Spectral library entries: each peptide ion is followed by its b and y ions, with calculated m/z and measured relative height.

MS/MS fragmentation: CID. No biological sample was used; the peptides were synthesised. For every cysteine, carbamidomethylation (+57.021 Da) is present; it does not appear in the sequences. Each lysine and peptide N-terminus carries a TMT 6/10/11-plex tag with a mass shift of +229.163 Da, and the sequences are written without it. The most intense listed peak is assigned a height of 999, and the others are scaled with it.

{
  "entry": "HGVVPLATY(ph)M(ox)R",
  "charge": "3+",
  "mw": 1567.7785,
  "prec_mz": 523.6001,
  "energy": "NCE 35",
  "mzs": [262.163, 311.697, 322.154, 333.619, 360.224, 367.229, 369.138, 416.766, 424.251, 425.680, 452.284, 474.206, 502.808, 565.184, 622.387, 624.323, 666.232, 719.440, 737.269, 832.524, 850.353, 947.406],
  "intensities": [20, 140, 10, 10, 80, 10, 50, 150, 50, 20, 160, 999, 50, 30, 549, 90, 100, 10, 90, 20, 20, 60],
  "ann": ["b3(2+)", "b4(2+)", "y2", "y4(2+)", "b5(2+)", "b1", "y5(2+)", "b6(2+)", "b2", "y6(2+)", "b7(2+)", "y7(2+)", "b8(2+)", "y3", "b4", "b9(2+)", "y4", "b5", "y5", "b6", "y6", "y7"]
}

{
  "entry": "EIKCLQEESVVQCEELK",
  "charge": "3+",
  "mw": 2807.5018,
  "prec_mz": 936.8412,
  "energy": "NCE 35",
  "mzs": [359.213, 376.276, 415.281, 454.241, 472.297, 489.360, 495.296, 518.271, 551.838, 567.805, 615.868, 617.339, 618.402, 660.855, 680.389, 744.910, 747.445, 788.426, 829.555, 837.960, 887.495, 907.476, 951.524, 989.585, 990.484, 1031.539, 1035.534, 1096.061, 1102.669, 1134.603, 1160.582, 1169.113, 1217.124, 1225.655, 1230.728, 1233.671, 1320.703, 1359.771, 1449.746, 1488.813, 1575.845, 1578.788, 1674.914, 1706.847, 1773.982, 1902.041],
  "intensities": [70, 290, 40, 20, 40, 290, 40, 20, 140, 10, 400, 30, 260, 10, 400, 599, 360, 929, 999, 779, 859, 789, 430, 30, 10, 190, 659, 330, 70, 869, 629, 100, 220, 150, 70, 140, 210, 50, 90, 70, 50, 50, 70, 10, 90, 20],
  "ann": ["b1", "y1", "b3(2+)", "y5(2+)", "b2", "y2", "b4(2+)", "y6(2+)", "b5(2+)", "y7(2+)", "b6(2+)", "y8(2+)", "y3", "y9(2+)", "b7(2+)", "b8(2+)", "y4", "b9(2+)", "b3", "b10(2+)", "b11(2+)", "y5", "b12(2+)", "b4", "y14(2+)", "b13(2+)", "y6", "b14(2+)", "b5", "y7", "b15(2+)", "y15(2+)", "b16(2+)", "y16(2+)", "b6", "y8", "y9", "b7", "y10", "b8", "b9", "y11", "b10", "y12", "b11", "b12"]
}

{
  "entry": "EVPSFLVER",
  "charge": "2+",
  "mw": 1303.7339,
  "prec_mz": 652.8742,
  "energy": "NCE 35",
  "mzs": [304.162, 332.195, 359.213, 403.230, 458.281, 516.314, 555.334, 642.366, 663.382, 750.414, 789.434, 847.467, 902.518, 946.536, 1001.587, 1130.630],
  "intensities": [20, 20, 619, 20, 529, 40, 20, 60, 30, 40, 420, 999, 420, 420, 260, 390],
  "ann": ["y2", "y5(2+)", "b1", "y3", "b2", "y4", "b3", "b4", "y5", "y6", "b5", "y7", "b6", "y8", "b7", "b8"]
}

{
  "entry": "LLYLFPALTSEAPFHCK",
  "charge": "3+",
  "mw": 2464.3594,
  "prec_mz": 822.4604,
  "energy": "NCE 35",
  "mzs": [337.186, 343.254, 376.276, 410.720, 456.338, 459.247, 494.765, 536.306, 559.287, 602.803, 619.402, 653.327, 673.365, 709.869, 732.486, 745.387, 793.914, 867.448, 879.554, 917.486, 923.990, 965.537, 976.607, 988.524, 1005.521, 1045.553, 1047.644, 1062.063, 1117.566, 1160.728, 1204.598, 1261.776, 1305.646, 1418.730, 1477.850, 1489.767, 1548.887],
  "intensities": [70, 130, 300, 30, 70, 180, 130, 190, 50, 40, 110, 90, 360, 150, 999, 40, 420, 70, 380, 500, 30, 40, 70, 140, 90, 130, 140, 50, 60, 90, 50, 30, 50, 10, 50, 120, 60],
  "ann": ["y3(2+)", "b1", "y1", "y4(2+)", "b2", "y5(2+)", "y6(2+)", "y2", "y7(2+)", "y8(2+)", "b3", "y9(2+)", "y3", "y10(2+)", "b4", "y11(2+)", "y12(2+)", "y13(2+)", "b5", "y5", "y14(2+)", "b15(2+)", "b6", "y6", "y15(2+)", "b16(2+)", "b7", "y16(2+)", "y7", "b8", "y8", "b9", "y9", "y10", "b11", "y11", "b12"]
}

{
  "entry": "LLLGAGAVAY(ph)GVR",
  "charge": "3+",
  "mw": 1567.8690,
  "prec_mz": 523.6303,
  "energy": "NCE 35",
  "mzs": [175.119, 274.187, 287.623, 323.141, 331.209, 343.254, 372.676, 408.194, 436.705, 456.338, 472.223, 500.734, 557.276, 569.422, 574.238, 626.444, 645.276, 697.481, 744.344, 754.502, 825.540, 872.403, 924.608],
  "intensities": [45, 134, 30, 75, 373, 30, 507, 45, 89, 15, 30, 104, 15, 15, 522, 30, 999, 194, 239, 179, 492, 15, 164],
  "ann": ["y1", "y2", "y4(2+)", "y5(2+)", "y3", "b1", "y6(2+)", "y7(2+)", "y8(2+)", "b2", "y9(2+)", "y10(2+)", "y11(2+)", "b3", "y4", "b4", "y5", "b5", "y6", "b6", "b7", "y8", "b8"]
}